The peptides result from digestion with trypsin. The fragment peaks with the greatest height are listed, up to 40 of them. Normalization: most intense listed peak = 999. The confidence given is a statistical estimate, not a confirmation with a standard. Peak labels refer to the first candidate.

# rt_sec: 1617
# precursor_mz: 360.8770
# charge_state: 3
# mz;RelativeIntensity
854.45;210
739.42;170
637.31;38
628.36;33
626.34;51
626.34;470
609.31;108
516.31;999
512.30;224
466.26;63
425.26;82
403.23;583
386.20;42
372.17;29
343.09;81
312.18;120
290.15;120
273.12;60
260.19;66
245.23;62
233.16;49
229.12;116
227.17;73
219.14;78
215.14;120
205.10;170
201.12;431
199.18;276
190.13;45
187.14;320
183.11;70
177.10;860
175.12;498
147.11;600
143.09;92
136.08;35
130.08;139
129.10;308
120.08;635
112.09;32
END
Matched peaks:
175.12,y1
626.34,y5
199.18,a2
512.30,y4
854.45,y7
739.42,y6
312.18,y2
609.31,y5-NH3
425.26,y3
112.09,imm. R-NH3
Best hit: LLDLNSLHR
ID confidence: 99%
PTMs: none; Elemental formula: C47H81N15O14; Error: +0.4 ppm; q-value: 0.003; Neutral mass: 1079.609 Da